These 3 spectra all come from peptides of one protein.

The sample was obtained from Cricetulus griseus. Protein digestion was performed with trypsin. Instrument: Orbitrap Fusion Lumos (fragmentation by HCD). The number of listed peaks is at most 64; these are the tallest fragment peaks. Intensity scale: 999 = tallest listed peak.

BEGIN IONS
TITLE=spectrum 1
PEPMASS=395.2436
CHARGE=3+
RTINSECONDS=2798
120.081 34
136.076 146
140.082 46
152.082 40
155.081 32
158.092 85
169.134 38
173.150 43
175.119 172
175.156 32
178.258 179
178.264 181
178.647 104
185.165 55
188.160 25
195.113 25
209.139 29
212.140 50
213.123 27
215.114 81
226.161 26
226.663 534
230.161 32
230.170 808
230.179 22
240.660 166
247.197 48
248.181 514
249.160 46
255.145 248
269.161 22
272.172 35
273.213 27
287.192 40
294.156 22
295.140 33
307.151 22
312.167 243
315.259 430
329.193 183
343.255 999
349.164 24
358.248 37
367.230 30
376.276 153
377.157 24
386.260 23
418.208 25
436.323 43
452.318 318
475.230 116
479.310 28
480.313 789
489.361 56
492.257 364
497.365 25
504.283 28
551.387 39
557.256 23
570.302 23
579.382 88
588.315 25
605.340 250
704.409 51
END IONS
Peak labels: 175.12 y1 +R, 272.17 y2 +P, 329.19 y3 +G, 492.26 y4 +Y, 605.34 y5 +L, 704.41 y6 +V, 343.26 b1 +[+229.1629]-L, 480.31 b2 +H, 240.66 b2++, 579.38 b3 +V, 158.09 y1-NH3, 255.15 y2-NH3, 312.17 y3-NH3, 475.23 y4-NH3, 588.32 y5-NH3, 315.26 a1, 452.32 a2, 551.39 a3, 155.08 int GP, 136.08 immonium Y, 230.17 whole tag
Candidate peptides:
1) [+229.1629]-LHVLYGPR | 99%

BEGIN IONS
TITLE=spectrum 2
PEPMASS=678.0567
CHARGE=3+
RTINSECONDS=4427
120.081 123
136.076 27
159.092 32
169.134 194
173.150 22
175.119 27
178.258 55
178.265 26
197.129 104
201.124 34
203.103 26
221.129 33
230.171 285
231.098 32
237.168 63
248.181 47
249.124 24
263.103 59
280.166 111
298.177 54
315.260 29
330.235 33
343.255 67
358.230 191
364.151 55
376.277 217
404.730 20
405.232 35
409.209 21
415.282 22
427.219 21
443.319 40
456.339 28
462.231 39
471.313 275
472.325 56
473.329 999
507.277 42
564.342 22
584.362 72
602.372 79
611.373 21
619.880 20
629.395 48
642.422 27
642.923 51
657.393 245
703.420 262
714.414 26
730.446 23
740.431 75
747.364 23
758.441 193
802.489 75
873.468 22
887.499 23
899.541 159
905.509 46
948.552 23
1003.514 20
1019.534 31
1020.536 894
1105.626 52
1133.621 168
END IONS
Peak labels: 376.28 y1 +K[+229.1629], 473.33 y2 +P, 237.17 y2++, 602.37 y3 +E, 703.42 y4 +T, 802.49 y5 +V, 899.54 y6 +P, 358.23 b1 +[+229.1629]-Q, 471.31 b2 +L, 657.39 b3 +W, 758.44 b4 +T, 905.51 b5 +F, 1020.54 b6 +D, 1133.62 b7 +L, 584.36 y3-H2O, 740.43 b4-H2O, 887.50 b5-H2O, 1003.51 b6-NH3, 330.24 a1, 443.32 a2, 629.40 a3, 730.45 a4, 1105.63 a7, 169.13 int PV-CO, 197.13 int PV, 201.12 int VT, 203.10 int TE-CO, 221.13 int TF-CO, 231.10 int TE, 249.12 int TF, 263.10 int FD, 280.17 int PVT-H2O, 298.18 int PVT, 364.15 int TFD, 427.22 int PVTE, 120.08 immonium F, 159.09 immonium W, 230.17 whole tag
Candidate peptides:
1) [+229.1629]-QLWTFDLPVTEPK[+229.1629] | 99%

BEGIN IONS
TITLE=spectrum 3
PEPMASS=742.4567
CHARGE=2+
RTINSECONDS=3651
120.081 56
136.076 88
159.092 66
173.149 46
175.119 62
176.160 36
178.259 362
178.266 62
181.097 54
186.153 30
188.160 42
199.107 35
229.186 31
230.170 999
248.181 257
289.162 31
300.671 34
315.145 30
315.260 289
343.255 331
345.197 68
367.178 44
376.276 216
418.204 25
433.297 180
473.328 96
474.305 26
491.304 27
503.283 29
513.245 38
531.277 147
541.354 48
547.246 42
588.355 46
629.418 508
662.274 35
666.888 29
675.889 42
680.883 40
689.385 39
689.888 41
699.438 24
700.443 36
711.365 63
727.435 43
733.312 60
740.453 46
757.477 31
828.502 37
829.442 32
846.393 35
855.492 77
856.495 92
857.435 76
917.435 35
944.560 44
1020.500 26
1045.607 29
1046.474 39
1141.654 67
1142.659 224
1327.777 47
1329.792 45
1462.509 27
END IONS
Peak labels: 376.28 y1 +K[+229.1629], 433.30 y2 +G, 629.42 y4 +PV, 757.48 y5 +Q, 1141.65 y8 +PTW, 343.26 b1 +[+229.1629]-L, 541.35 b3 +PT, 727.44 b4 +W, 855.49 b5 +Q, 740.45 y5-NH3, 315.26 a1, 699.44 a4, 513.25 int PTWQ, 159.09 immonium W, 230.17 whole tag
Candidate peptides:
1) [+229.1629]-LPTWQPVGK[+229.1629] | 99%

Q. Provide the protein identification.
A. Intercellular adhesion molecule 1 (ICAM1, Q9ERF7).

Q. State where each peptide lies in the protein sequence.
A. LPTWQPVGK (120-128), QLWTFDLPVTEPK (210-222), LHVLYGPR (386-393).

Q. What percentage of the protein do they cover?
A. Sequence coverage: 30/527 residues, 6%.